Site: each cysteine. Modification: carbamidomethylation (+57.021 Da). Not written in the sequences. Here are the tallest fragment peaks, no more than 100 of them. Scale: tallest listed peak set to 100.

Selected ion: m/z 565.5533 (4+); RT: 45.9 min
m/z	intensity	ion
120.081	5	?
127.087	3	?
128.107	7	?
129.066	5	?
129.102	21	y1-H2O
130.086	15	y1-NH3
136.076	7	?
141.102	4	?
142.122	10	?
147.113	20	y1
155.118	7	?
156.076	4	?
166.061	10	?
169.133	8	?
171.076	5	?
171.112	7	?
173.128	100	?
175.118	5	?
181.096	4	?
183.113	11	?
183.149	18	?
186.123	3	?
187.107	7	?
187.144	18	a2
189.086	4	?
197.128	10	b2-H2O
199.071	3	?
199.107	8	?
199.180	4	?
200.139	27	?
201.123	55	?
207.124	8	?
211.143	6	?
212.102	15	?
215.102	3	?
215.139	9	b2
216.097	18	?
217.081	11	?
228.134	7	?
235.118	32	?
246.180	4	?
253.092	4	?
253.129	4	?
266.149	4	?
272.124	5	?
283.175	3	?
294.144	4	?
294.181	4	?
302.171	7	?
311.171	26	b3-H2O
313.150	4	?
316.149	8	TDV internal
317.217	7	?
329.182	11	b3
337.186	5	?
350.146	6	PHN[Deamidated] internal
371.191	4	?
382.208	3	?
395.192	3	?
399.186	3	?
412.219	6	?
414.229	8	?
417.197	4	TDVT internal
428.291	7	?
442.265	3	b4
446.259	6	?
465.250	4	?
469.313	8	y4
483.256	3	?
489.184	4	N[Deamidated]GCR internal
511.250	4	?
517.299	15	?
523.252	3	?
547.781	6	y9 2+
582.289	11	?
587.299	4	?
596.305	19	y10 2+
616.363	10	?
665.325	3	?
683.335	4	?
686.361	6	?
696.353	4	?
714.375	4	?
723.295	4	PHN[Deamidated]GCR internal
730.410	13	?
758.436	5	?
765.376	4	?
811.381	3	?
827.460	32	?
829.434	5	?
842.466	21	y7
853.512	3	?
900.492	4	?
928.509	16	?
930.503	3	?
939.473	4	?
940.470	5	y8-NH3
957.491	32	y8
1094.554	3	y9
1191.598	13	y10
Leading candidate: ITNITDVTPIPHN[Deamidated]GCRPPKK (confidence 0.90)
Molecular formula: C98H163N29O30S
Error: -0.0 ppm
Explained intensity: 28%
Bond coverage: 9 of 19
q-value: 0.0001
From protein: Small ribosomal subunit protein uS11 (rpsK, B4F1K7)
Neutral mass: 2258.184 Da
Order not fixed by the main ion series: I1-T2, T5-I10, G14-R16, P17-K19

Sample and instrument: The study covers Candida albicans and Proteus mirabilis HI4320. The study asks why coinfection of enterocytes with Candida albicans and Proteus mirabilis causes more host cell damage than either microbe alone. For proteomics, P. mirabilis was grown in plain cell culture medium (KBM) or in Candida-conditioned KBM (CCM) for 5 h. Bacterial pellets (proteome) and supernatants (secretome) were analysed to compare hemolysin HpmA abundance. The sample: strain: HI4320; medium: KBM cell culture medium; treatment: none (unconditioned medium); time: 5 h. Protein digestion was performed with trypsin. Data were collected on Q Exactive HF.